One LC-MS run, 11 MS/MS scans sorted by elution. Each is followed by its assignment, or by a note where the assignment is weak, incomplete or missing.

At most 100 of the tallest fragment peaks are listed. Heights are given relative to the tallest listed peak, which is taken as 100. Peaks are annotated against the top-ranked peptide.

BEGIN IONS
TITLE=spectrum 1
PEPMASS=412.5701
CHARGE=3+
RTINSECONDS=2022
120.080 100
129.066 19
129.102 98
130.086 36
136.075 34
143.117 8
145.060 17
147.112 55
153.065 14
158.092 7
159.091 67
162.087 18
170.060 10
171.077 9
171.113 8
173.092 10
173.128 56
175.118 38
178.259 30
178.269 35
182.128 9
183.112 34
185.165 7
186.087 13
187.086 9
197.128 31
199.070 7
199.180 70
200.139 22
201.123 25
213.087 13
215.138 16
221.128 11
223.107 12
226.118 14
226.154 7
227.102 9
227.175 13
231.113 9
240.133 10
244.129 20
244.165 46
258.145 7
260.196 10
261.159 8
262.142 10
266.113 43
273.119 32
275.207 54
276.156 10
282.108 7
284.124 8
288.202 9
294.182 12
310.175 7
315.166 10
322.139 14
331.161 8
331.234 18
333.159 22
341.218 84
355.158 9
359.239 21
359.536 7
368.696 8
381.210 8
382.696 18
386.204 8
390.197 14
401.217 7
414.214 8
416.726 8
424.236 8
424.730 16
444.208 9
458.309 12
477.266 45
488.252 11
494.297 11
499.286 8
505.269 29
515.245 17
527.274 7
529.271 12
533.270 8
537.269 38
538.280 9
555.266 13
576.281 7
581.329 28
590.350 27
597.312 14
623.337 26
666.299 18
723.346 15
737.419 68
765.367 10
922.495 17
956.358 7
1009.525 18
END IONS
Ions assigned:
147.112  y1
275.207  y2
477.266  y4
590.350  y5
737.419  y6
922.495  y8
1009.525  y9
505.269  y9^2+
227.175  b2
499.286  b5
129.102  y1-H2O
130.086  y1-NH3
424.236  y7-H2O^2+
424.730  y7-NH3^2+
199.180  a2
240.133  ISG-H2O internal
258.145  ISG internal
273.119  SGQ internal
331.161  SDK internal
386.204  ISGQ internal
120.080  Imm-F
Suggested sequence: IISGQFLSDKK, probability 0.99
PTMs: none; Formula: C56H94N14O17; Precursor error: -3.0 ppm; Bonds covered: 7 of 10; Source protein: 1-phosphatidylinositol 4,5-bisphosphate phosphodiesterase (PLCB1, A0A096NVH5); Location: 682-692; Residues the ladder does not order: G4-Q5, S8-D9
Likely interfering peptide: KDAEAWFNEK/3 at m/z 413.20, with b2 244.129, y2 276.156, b3 315.166, y3 390.197, b4 444.208, b5 515.245, y4 537.269, y5 723.346

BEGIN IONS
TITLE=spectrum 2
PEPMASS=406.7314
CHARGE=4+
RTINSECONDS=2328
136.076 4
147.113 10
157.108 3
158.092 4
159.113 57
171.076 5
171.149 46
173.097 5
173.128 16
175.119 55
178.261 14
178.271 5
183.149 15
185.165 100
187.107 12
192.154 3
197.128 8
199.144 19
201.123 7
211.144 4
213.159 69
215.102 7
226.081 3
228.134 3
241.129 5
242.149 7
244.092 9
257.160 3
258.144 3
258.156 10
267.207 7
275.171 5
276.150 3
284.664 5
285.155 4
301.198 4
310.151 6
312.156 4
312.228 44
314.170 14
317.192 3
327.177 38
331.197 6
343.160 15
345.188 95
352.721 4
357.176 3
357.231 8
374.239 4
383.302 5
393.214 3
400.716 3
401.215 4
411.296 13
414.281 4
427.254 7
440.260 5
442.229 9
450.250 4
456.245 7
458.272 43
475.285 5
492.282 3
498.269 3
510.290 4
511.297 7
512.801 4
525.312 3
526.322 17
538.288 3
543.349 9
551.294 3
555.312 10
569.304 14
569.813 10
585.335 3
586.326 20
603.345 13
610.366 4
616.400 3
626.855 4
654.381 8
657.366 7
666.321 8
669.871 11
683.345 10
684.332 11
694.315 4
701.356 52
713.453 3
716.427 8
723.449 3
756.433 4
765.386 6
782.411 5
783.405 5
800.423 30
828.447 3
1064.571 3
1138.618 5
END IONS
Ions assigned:
147.113  y1
275.171  y2
374.239  y3
511.297  y4
610.366  y5
723.449  y6
1138.618  y10
569.813  y10^2+
669.871  y12^2+
187.107  b2
257.160  y2-H2O
258.144  y2-NH3
442.229  b9-H2O^2+
159.113  a2
Suggested sequence: SVVSLDGDKLVHVQK, probability 0.90
PTMs: none; Formula: C71H122N20O23; Precursor error: -1.6 ppm; Bonds covered: 9 of 14; Source protein: Cytosolic fatty-acid binding proteins domain-containing protein (A0A8I5N3N2); Location: 83-97; Residues the ladder does not order: S1-V2, S4-L5, D6-K9

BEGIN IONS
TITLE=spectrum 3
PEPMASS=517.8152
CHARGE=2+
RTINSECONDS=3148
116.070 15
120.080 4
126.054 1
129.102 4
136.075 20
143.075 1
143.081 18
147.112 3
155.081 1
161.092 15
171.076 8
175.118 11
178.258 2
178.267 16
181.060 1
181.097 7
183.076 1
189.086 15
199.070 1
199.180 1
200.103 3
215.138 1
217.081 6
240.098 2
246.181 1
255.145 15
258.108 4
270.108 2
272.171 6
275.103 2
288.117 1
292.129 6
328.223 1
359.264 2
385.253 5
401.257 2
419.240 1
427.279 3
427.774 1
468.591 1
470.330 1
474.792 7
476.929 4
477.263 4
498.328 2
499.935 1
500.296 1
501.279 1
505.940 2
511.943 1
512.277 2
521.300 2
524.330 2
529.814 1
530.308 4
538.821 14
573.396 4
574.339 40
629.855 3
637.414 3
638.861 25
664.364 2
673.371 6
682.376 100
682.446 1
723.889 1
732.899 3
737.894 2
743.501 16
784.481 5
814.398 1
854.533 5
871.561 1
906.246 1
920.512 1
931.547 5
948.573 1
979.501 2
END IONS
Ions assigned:
147.112  y1
246.181  y2
359.264  y3
573.396  y5
743.501  y7
871.561  y8
292.129  b2
129.102  y1-H2O
854.533  y8-NH3
427.279  y8-H2O^2+
427.774  y8-NH3^2+
275.103  b2-NH3
136.075  Imm-Y
Suggested sequence: YQGLTILVK, probability 0.90
PTMs: none; Formula: C49H83N11O13; Precursor error: -1.3 ppm; Bonds covered: 6 of 8; Source protein: Glutamate receptor (GRIN1, A0A096NWP3); Location: 556-564; Residues the ladder does not order: G3-L4, T5-I6

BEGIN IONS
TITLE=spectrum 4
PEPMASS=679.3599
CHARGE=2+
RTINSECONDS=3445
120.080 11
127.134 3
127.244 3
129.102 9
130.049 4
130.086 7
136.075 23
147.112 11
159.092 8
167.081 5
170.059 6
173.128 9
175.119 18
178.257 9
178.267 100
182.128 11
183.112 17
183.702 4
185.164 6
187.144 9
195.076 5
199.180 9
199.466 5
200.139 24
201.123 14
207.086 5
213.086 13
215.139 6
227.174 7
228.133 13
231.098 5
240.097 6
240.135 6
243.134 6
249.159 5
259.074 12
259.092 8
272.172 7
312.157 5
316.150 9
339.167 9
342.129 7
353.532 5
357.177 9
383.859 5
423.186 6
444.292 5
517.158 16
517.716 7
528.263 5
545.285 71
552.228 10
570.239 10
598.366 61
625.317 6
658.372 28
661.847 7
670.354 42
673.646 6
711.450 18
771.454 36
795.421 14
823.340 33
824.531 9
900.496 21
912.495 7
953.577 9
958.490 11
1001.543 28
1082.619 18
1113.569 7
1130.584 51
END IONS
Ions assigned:
175.119  y1
545.285  y4
658.372  y5
771.454  y6
900.496  y7
1001.543  y8
1130.584  y9
228.133  b2
357.177  b3
528.263  y4-NH3
339.167  b3-H2O
570.239  b5-NH3
795.421  b7-H2O
200.139  a2
670.354  p-H2O^2+
Suggested sequence: QVETELLPC(+57.02)LR, probability 0.99
PTMs: carbamidomethylation on C9; Formula: C58H100N16O19S; Precursor error: -1.4 ppm; Bonds covered: 7 of 10; Source protein: Aldo-keto reductase family 7 member A2 (AKR7A2, A0A2I3MZM8); Location: 206-216; Residues the ladder does not order: Q1-V2, P8-L10

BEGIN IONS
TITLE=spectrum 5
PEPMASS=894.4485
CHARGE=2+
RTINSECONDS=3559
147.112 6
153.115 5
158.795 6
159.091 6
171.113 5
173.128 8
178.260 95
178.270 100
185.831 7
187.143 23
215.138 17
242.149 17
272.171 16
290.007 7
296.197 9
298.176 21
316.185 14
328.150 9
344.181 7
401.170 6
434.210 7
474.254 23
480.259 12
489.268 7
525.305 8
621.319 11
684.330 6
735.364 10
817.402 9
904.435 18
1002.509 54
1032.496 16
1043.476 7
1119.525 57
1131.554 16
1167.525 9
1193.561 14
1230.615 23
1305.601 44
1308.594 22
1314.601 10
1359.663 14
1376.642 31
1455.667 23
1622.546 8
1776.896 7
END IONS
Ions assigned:
272.171  y2
817.402  y7
904.435  y8
1032.496  y9
1119.525  y10
1305.601  y11
1376.642  y12
171.113  b2
159.091  Imm-W
Suggested sequence: GLLQAWSQSSTEEVPR, probability 0.99
PTMs: none; Formula: C77H122N22O27; Precursor error: -1.4 ppm; Bonds covered: 8 of 15; Source protein: Sorbin and SH3 domain containing 2 (SORBS2, A0A2I3N7P2); Location: 588-603; Residues the ladder does not order: G1-L2, L3-Q4, S10-V14, P15-R16
Likely interfering peptide: TITLEVEPSDTIENVK/2 at m/z 894.47, with y1 147.112, b2 215.138, b3 316.185, y4 489.268, y9 1002.509, y10 1131.554, y11 1230.615, y12 1359.663

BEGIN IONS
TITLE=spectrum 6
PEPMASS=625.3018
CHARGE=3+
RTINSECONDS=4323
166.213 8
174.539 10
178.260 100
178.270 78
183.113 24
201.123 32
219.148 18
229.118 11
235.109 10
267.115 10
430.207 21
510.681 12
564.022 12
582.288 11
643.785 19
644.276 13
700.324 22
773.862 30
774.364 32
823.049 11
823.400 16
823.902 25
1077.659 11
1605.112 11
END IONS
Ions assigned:
643.785  y10^2+
700.324  y11^2+
773.862  y12^2+
823.400  y13^2+
582.288  y14^3+
229.118  b2
201.123  a2
774.364  y12^2+ 13C
823.902  y13^2+ 13C
Suggested sequence: EVVFLDFNHFYGMQK, probability 0.90
PTMs: none; Formula: C89H124N20O23S; Precursor error: -1.8 ppm; Bonds covered: 5 of 14; Source protein: Phosphatidylinositol specific phospholipase C X domain containing 3 (PLCXD3, A0A8I5R1N3); Location: 138-152; Residues the ladder does not order: D6-K15

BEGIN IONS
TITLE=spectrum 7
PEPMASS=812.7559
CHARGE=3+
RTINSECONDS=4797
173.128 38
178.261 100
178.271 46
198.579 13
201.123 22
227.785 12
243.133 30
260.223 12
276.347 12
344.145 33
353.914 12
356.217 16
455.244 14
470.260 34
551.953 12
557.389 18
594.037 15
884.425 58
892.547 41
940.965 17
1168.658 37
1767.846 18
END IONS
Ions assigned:
1767.846  y15
884.425  y15^2+
940.965  y16^2+
201.123  b2
173.128  a2
356.217  LLE internal
Suggested sequence: SLLELIPELNEKEEAYSSLMK, probability 0.60

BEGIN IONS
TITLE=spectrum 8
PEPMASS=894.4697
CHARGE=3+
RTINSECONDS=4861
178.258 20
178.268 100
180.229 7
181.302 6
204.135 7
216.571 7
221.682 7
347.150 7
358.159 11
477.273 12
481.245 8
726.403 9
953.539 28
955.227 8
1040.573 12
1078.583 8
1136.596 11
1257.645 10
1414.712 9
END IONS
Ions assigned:
204.135  y2
953.539  y11
477.273  y11^2+
1040.573  y12
1414.712  y16
358.159  b3
726.403  b7
1136.596  b11-H2O
Suggested sequence: LDEILAAAQQTISASESPGPGGLASLGK, probability 0.60

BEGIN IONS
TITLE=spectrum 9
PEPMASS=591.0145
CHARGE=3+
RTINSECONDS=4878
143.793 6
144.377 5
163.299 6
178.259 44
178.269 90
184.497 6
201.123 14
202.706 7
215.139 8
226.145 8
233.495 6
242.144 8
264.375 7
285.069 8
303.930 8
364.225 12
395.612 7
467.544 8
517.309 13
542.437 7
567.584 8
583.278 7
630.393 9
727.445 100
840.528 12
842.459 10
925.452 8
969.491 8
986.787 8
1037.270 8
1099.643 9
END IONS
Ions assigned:
517.309  y4
630.393  y5
727.445  y6
364.225  y6^2+
840.528  y7
1099.643  y10
201.123  b2
842.459  b9-H2O
Suggested sequence: LSLSSAISTALPLTQLR, probability 0.90
PTMs: none; Formula: C78H139N21O25; Precursor error: -1.9 ppm; Bonds covered: 6 of 16; Source protein: Cytoplasmic dynein 1 heavy chain 1 (DYNC1H1, A0A2I3M4W4); Location: 4575-4591; Residues the ladder does not order: L1-S2, L3-I7, S8-A10, T14-R17

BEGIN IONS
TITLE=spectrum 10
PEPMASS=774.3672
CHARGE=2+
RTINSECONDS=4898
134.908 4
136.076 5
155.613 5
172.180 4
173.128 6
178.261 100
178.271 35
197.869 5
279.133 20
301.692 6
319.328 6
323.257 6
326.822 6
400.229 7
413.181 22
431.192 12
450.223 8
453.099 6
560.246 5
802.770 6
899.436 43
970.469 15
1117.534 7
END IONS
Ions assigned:
400.229  y3
899.436  y7
450.223  y7^2+
970.469  y8
1117.534  y9
431.192  b4
413.181  b4-H2O
560.246  b5-H2O
Suggested sequence: (-17.03)-QAFTFAPESWPQR, probability 0.90
PTMs: cyclisation to pyroglutamate on the N-terminus; Formula: C73H98N18O20; Precursor error: -0.4 ppm; Bonds covered: 4 of 12; Source protein: Reticulon (RTN3, A0A2I3LIZ9); Location: 774-786; Residues the ladder does not order: Q1-T4, P7-W10, P11-R13

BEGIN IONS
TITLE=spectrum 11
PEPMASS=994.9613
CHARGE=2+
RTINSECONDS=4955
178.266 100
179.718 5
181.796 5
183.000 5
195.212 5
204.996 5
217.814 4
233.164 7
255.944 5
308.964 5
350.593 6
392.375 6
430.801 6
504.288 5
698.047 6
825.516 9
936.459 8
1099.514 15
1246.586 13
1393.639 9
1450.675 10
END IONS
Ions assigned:
936.459  y8
1099.514  y9
1246.586  y10
1393.639  y11
1450.675  y12
233.164  a2
Suggested sequence: FLDYGFFYFNGSEVQR, probability 0.90
PTMs: none; Formula: C96H125N21O26; Precursor error: -1.2 ppm; Bonds covered: 5 of 15; Source protein: Synaptojanin-1 (SYNJ1, A0A096NBU6); Location: 397-412; Residues the ladder does not order: F1-Y4, F9-R16

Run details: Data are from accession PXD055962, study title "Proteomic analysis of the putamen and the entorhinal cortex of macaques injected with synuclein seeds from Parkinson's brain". Sample details: organism: Papio (baboon). Protease used: trypsin. Instrument used: Orbitrap Fusion Lumos. Fragmentation used: HCD.